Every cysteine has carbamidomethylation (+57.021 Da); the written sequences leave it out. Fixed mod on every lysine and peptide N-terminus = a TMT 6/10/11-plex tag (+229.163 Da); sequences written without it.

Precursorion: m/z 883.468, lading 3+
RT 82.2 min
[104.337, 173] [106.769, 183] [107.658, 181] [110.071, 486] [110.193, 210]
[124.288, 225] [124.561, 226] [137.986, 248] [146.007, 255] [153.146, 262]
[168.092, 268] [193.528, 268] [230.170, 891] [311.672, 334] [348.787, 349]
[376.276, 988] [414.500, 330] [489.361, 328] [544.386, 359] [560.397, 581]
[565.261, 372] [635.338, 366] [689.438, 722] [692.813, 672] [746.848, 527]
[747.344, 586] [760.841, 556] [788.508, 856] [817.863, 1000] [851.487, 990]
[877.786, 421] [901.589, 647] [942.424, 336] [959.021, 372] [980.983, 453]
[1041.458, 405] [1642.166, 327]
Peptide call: ECVNHGDLNDHNILVEAIK
Probability correct: 0.99
Runners-up: n/a
Theoretical neutral mass: 2647.3794 Da
Matched intensity: 49%
Backbone bonds with an ion: 10 of 18
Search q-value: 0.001
Protein: Hydroxylysine kinase (HYKK, A0ABI7XHB0)
Position in protein: 233-251
Taxon: Felis catus
Order not fixed by the main ion series: E1-N4, H5-D7, L8-H11
Peak labels:
y1: 376.276
y2: 489.361
y3: 560.397
y4: 689.438
y5: 788.508
y6: 901.589
y15^2: 959.021
b7: 1041.458
b11^2: 760.841
b12^2: 817.863
precursor-NH3^3: 877.786
immonium H: 110.071
whole tag: 230.170

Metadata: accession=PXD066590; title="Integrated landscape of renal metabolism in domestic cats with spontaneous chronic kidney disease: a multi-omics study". The sample material stems from Felis catus. The sample: material: kidney medulla. The digest was prepared with trypsin. Acquisition was done on Orbitrap Fusion Lumos.